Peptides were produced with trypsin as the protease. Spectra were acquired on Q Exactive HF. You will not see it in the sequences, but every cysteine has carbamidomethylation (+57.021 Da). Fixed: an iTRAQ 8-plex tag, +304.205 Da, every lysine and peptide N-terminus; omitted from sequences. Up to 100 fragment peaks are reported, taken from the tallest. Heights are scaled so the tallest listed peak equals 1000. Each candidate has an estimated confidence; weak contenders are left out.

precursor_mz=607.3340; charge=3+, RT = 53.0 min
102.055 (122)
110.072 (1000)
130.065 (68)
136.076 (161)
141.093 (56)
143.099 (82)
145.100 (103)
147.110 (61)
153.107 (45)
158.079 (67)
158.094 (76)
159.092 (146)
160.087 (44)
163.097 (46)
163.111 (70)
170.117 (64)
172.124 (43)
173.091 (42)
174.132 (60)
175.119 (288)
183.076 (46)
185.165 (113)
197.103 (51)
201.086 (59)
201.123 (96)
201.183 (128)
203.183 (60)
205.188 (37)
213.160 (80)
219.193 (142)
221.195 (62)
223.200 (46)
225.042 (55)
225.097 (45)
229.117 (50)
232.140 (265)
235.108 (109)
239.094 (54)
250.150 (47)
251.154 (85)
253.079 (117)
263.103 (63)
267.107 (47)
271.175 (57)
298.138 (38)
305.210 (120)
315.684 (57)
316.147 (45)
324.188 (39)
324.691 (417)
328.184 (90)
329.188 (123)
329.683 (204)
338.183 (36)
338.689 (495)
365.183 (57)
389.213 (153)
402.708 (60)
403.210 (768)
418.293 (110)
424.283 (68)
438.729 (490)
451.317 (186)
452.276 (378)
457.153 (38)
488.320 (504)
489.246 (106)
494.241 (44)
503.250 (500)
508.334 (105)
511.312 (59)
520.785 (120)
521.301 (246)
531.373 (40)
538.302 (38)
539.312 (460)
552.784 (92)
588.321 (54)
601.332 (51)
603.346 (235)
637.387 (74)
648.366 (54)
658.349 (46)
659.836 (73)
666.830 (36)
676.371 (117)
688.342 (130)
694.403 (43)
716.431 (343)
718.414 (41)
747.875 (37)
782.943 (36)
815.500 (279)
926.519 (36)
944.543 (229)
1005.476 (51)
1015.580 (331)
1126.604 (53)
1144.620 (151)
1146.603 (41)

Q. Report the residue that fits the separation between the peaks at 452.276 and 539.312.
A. Subtraction gives 87.036, which matches the residue mass of serine (S) (87.032).

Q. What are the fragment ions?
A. [(175.119, "y(1) +R"), (488.320, "y(4) +SLI"), (603.346, "y(5) +D"), (716.431, "y(6) +L"), (815.500, "y(7) +V"), (944.543, "y(8) +E"), (1015.580, "y(9) +A"), (1144.620, "y(10) +E"), (452.276, "b(1) +F"), (539.312, "b(2) +S"), (676.371, "b(3) +H"), (338.689, "b(3)++"), (403.210, "b(4)++ +E"), (438.729, "b(5)++ +A"), (503.250, "b(6)++ +E"), (552.784, "b(7)++ +V"), (158.094, "y(1)-NH3"), (271.175, "y(2)-NH3"), (926.519, "y(8)-H2O"), (1126.604, "y(10)-H2O"), (521.301, "b(2)-H2O"), (329.683, "b(3)-H2O++"), (494.241, "b(6)-H2O++"), (424.283, "a(1)"), (511.312, "a(2)"), (601.332, "prec-H2O+++"), (173.091, "internal-EA-CO"), (183.076, "internal-EA-H2O"), (185.165, "internal-VL-CO"), (197.103, "internal-SH-CO"), (201.086, "internal-EA"), (201.123, "internal-SL"), (213.160, "internal-VL"), (225.097, "internal-SH"), (229.117, "internal-EV"), (267.107, "internal-HE"), (298.138, "internal-LDS-H2O"), (316.147, "internal-LDS"), (328.184, "internal-VLD"), (102.055, "immonium E"), (110.072, "immonium H"), (305.210, "tag ion")]

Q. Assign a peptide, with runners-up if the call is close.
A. FSHEAEVLDSLIR
Confidence in the match: near certain

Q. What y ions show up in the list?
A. y1, y4, y5, y6, y7, y8, y9 and y10.

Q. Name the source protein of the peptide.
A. Smr domain-containing protein (C7M84_009522, A0A423T6H9), residues 534 to 546.